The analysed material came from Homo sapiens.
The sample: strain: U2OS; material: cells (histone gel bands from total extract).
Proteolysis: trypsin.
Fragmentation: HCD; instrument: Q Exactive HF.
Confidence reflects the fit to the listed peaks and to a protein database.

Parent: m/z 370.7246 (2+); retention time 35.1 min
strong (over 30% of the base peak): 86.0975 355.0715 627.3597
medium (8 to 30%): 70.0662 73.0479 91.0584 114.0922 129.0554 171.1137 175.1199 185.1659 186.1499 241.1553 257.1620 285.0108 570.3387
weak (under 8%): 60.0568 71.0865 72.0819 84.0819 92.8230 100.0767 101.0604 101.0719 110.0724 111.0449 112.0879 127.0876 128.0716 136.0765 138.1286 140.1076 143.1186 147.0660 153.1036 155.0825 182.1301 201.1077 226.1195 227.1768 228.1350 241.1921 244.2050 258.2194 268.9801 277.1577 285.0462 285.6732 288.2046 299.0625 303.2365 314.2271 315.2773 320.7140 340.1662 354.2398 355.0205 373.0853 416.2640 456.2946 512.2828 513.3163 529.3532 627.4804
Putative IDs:
1. LGGPQLR (0.99)
Mods: none
Calculated monoisotopic mass: 739.4341 Da
Precursor error: +0.8 ppm
Explained intensity: 51%
Bond coverage: 6 of 6
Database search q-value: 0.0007
Taxon: Homo sapiens
Observed mass: 739.435 Da
Order taken from the database: none
What each peak is:
175.1199,y1 +R
288.2046,y2 +L
416.2640,y3 +Q
513.3163,y4 +P
257.1620,y4(2+)
570.3387,y5 +G
285.6732,y5(2+)
627.3597,y6 +G
171.1137,b2 +LG
228.1350,b3 +G
277.1577,y5-NH3(2+)
153.1036,b2-H2O
143.1186,a2
127.0876,internal GP-CO
155.0825,internal GP
226.1195,internal PQ
340.1662,internal GGPQ
70.0662,P immonium
86.0975,L/I immonium
101.0719,Q immonium
112.0879,R-NH3 immonium